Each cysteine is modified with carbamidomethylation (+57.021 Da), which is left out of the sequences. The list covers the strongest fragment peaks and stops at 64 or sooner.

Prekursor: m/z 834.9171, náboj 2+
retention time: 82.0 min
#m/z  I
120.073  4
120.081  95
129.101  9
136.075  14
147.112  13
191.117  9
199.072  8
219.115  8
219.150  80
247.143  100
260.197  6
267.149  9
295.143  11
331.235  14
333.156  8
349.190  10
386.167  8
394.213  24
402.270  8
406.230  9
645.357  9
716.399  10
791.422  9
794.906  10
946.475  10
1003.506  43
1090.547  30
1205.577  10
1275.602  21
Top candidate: VFFANSGTEANEAAIK
Chance of being right: 99%
Modifications: none
Elemental formula: C74H113N19O25
Share of listed intensity explained: 88%
Cleavages seen: 11 of 15
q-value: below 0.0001
Order not fixed by the main ion series: V1-F2, A4-N5, T8-E9, N11-E12
Peaks accounted for: {"immonium F": 120.081, "y1-H2O": 129.101, "y1": 147.112, "internal FA-CO": 191.117, "internal FA": 219.115, "a2": 219.150, "b2": 247.143, "y2": 260.197, "internal FF-CO": 267.149, "internal FF": 295.143, "y3": 331.235, "internal FAN": 333.156, "internal ANEA": 386.167, "b3": 394.213, "y4": 402.270, "y6": 645.357, "y7": 716.399, "y9": 946.475, "y10": 1003.506, "y11": 1090.547, "y13": 1275.602}

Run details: The sample was obtained from Glycine max. Recorded for this sample: material: leaf; setting: growth chamber, vermiculite; time: 28 days after planting. Digested with trypsin. MS instrument: Q Exactive HF.